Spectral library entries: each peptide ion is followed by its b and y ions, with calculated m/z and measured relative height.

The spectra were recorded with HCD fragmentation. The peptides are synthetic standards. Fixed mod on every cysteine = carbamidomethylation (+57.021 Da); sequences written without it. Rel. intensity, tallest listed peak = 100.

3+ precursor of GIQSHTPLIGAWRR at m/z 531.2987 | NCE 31
<p m="647.3624" h="100"/> [y11++]
<p m="711.3917" h="71"/> [y12++]
<p m="603.8464" h="39"/> [y10++]
<p m="535.3169" h="39"/> [y9++]
<p m="484.7931" h="31"/> [y8++]
<p m="175.1190" h="24"/> [y1]
<p m="171.1128" h="19"/> [b2]
<p m="299.1714" h="10"/> [b3]
<p m="968.5789" h="7"/> [y8]
<p m="645.3580" h="5"/> [y5]
<p m="834.4468" h="3"/> [b8]
<p m="386.2034" h="3"/> [b4]
<p m="624.3100" h="2"/> [b6]
<p m="323.1826" h="2"/> [y5++]

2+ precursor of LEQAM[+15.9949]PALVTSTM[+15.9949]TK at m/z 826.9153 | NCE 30
<p m="1064.5657" h="100"/> [y10]
<p m="442.2296" h="33"/> [b4]
<p m="371.1925" h="32"/> [b3]
<p m="684.3232" h="28"/> [y6]
<p m="783.3917" h="21"/> [y7]
<p m="589.2650" h="18"/> [b5]
<p m="243.1339" h="16"/> [b2]
<p m="1211.6011" h="12"/> [y11]
<p m="583.2756" h="11"/> [y5]
<p m="896.4758" h="11"/> [y8]
<p m="1282.6382" h="8"/> [y12]
<p m="606.3041" h="7"/> [y11++]
<p m="532.7864" h="7"/> [y10++]
<p m="496.2436" h="6"/> [y4]
<p m="967.5129" h="5"/> [y9]
<p m="395.1959" h="5"/> [y3]
<p m="248.1605" h="4"/> [y2]
<p m="870.4390" h="3"/> [b8]
<p m="757.3549" h="2"/> [b7]
<p m="705.8520" h="2"/> [y13++]
<p m="147.1128" h="2"/> [y1]
<p m="1410.6967" h="1"/> [y13]
<p m="969.5074" h="1"/> [b9]
<p m="686.3178" h="1"/> [b6]
<p m="770.3733" h="1"/> [y14++]

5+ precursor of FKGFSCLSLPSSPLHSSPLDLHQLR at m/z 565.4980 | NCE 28
<p m="595.3198" h="100"/> [y16+++]
<p m="333.7059" h="10"/> [y5++]
<p m="927.4393" h="8"/> [b8]
<p m="892.4761" h="7"/> [y16++]
<p m="633.0145" h="6"/> [y17+++]
<p m="756.9177" h="6"/> [y13++]
<p m="583.3198" h="6"/> [y10++]
<p m="727.3232" h="6"/> [b6]
<p m="533.9583" h="5"/> [y14+++]
<p m="843.9497" h="5"/> [y15++]
<p m="496.2878" h="5"/> [y8++]
<p m="651.8493" h="5"/> [y11++]
<p m="504.9476" h="4"/> [y13+++]
<p m="562.9689" h="4"/> [y15+++]
<p m="553.3205" h="4"/> [y4]
<p m="800.4337" h="4"/> [y14++]
<p m="277.1639" h="4"/> [y4++]
<p m="464.2233" h="3"/> [b8++]
<p m="416.2616" h="3"/> [y3]
<p m="840.4073" h="3"/> [b7]
<p m="781.4315" h="3"/> [y6]
<p m="1040.5233" h="2"/> [b9]
<p m="991.5684" h="2"/> [y8]
<p m="666.4045" h="2"/> [y5]
<p m="276.1707" h="2"/> [b2]
<p m="567.2925" h="2"/> [b5]
<p m="364.1653" h="2"/> [b6++]
<p m="539.8038" h="1"/> [y9++]
<p m="175.1190" h="1"/> [y1]
<p m="1165.6324" h="1"/> [y10]
<p m="434.9019" h="1"/> [y11+++]
<p m="480.2605" h="1"/> [b4]
<p m="288.2030" h="1"/> [y2]
<p m="708.3913" h="1"/> [y12++]
<p m="420.7073" h="1"/> [b7++]
<p m="1078.6003" h="1"/> [y9]
<p m="662.0252" h="1"/> [y18+++]
<p m="520.7653" h="1"/> [b9++]
<p m="391.2194" h="1"/> [y6++]

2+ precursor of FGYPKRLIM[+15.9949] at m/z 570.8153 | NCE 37
<p m="773.4702" h="100"/> [y6]
<p m="387.2387" h="57"/> [y6++]
<p m="166.0532" h="50"/> [y1]
<p m="205.0972" h="35"/> [b2]
<p m="676.4174" h="19"/> [y5]
<p m="993.5550" h="13"/> [y8]
<p m="548.3225" h="11"/> [y4]
<p m="497.2811" h="9"/> [y8++]
<p m="468.7704" h="8"/> [y7++]
<p m="975.5775" h="6"/> [b8]
<p m="749.4093" h="5"/> [b6]
<p m="368.1605" h="5"/> [b3]
<p m="936.5335" h="5"/> [y7]
<p m="375.2083" h="5"/> [b6++]
<p m="862.4934" h="4"/> [b7]
<p m="279.1373" h="4"/> [y2]
<p m="431.7503" h="3"/> [b7++]

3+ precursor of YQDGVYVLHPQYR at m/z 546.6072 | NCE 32
<p m="563.2936" h="100"/> [y4]
<p m="700.3525" h="60"/> [y5]
<p m="813.4366" h="49"/> [y6]
<p m="538.2878" h="34"/> [y8++]
<p m="673.8462" h="33"/> [y11++]
<p m="912.5050" h="25"/> [y7]
<p m="1075.5684" h="22"/> [y8]
<p m="292.1292" h="19"/> [b2]
<p m="616.3328" h="15"/> [y10++]
<p m="350.6799" h="14"/> [y5++]
<p m="456.7561" h="10"/> [y7++]
<p m="175.1190" h="7"/> [y1]
<p m="407.2219" h="6"/> [y6++]
<p m="587.8220" h="4"/> [y9++]
<p m="282.1505" h="4"/> [y4++]
<p m="407.1561" h="3"/> [b3]
<p m="737.8755" h="3"/> [y12++]
<p m="338.1823" h="3"/> [y2]
<p m="466.2408" h="3"/> [y3]
<p m="1174.6367" h="1"/> [y9]
<p m="726.3093" h="1"/> [b6]
<p m="464.1776" h="1"/> [b4]
<p m="1231.6582" h="1"/> [y10]

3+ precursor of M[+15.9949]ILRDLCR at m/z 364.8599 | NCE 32
<p m="416.7265" h="100"/> [y6++]
<p m="175.1190" h="50"/> [y1]
<p m="448.2337" h="35"/> [y3]
<p m="335.1496" h="33"/> [y2]
<p m="563.2606" h="28"/> [y4]
<p m="360.1845" h="24"/> [y5++]
<p m="473.2686" h="16"/> [y7++]
<p m="261.1267" h="1"/> [b2]
<p m="645.3389" h="1"/> [b5]

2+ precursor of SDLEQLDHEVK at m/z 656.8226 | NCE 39
<p m="147.1128" h="100"/> [y1]
<p m="203.0663" h="88"/> [b2]
<p m="512.2827" h="77"/> [y4]
<p m="316.1503" h="49"/> [b3]
<p m="246.1812" h="45"/> [y2]
<p m="740.3937" h="42"/> [y6]
<p m="997.4949" h="39"/> [y8]
<p m="627.3097" h="38"/> [y5]
<p m="868.4523" h="30"/> [y7]
<p m="445.1929" h="18"/> [b4]
<p m="375.2238" h="17"/> [y3]
<p m="1067.4640" h="7"/> [b9]
<p m="555.7931" h="6"/> [y9++]
<p m="499.2511" h="5"/> [y8++]

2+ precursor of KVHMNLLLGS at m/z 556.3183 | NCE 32
<p m="836.4811" h="100"/> [b7]
<p m="723.3970" h="66"/> [b6]
<p m="418.7442" h="58"/> [b7++]
<p m="362.2021" h="43"/> [b6++]
<p m="163.0713" h="33"/> [y2]
<p m="949.5652" h="22"/> [b8]
<p m="106.0499" h="20"/> [y1]
<p m="276.1554" h="16"/> [y3]
<p m="610.3130" h="13"/> [b5]
<p m="475.2862" h="13"/> [b8++]
<p m="365.2296" h="9"/> [b3]
<p m="305.6601" h="6"/> [b5++]
<p m="1006.5866" h="4"/> [b9]
<p m="503.7970" h="3"/> [b9++]
<p m="884.4658" h="2"/> [y8]
<p m="228.1707" h="2"/> [b2]
<p m="389.2395" h="1"/> [y4]

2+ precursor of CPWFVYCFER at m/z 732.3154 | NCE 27
<p m="1020.4608" h="100"/> [y7]
<p m="774.3239" h="86"/> [y5]
<p m="873.3923" h="86"/> [y6]
<p m="444.1700" h="60"/> [b3]
<p m="1206.5400" h="52"/> [y8]
<p m="652.3000" h="35"/> [y9++]
<p m="611.2606" h="22"/> [y4]
<p m="591.2384" h="20"/> [b4]
<p m="690.3068" h="13"/> [b5]
<p m="603.7737" h="12"/> [y8++]
<p m="258.0907" h="11"/> [b2]
<p m="175.1190" h="9"/> [y1]
<p m="451.2299" h="6"/> [y3]
<p m="1303.5929" h="6"/> [y9]
<p m="853.3702" h="2"/> [b6]
<p m="304.1616" h="2"/> [y2]

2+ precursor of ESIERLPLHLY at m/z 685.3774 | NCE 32
<p m="938.5306" h="100"/> [b8]
<p m="538.2984" h="71"/> [b9++]
<p m="594.8404" h="18"/> [b10++]
<p m="1075.5895" h="14"/> [b9]
<p m="432.2242" h="13"/> [y3]
<p m="728.3937" h="12"/> [b6]
<p m="295.1652" h="10"/> [y2]
<p m="911.5461" h="9"/> [y7]
<p m="615.3097" h="8"/> [b5]
<p m="642.3610" h="5"/> [y5]
<p m="182.0812" h="4"/> [y1]
<p m="1040.5887" h="3"/> [y8]
<p m="413.2269" h="3"/> [b7++]
<p m="825.4465" h="2"/> [b7]
<p m="620.8561" h="2"/> [y10++]
<p m="469.7689" h="2"/> [b8++]
<p m="217.0819" h="2"/> [b2]
<p m="364.7005" h="2"/> [b6++]
<p m="1153.6729" h="1"/> [y9]
<p m="755.4450" h="1"/> [y6]
<p m="456.2767" h="1"/> [y7++]
<p m="577.3400" h="1"/> [y9++]
<p m="545.3082" h="1"/> [y4]
<p m="459.2086" h="1"/> [b4]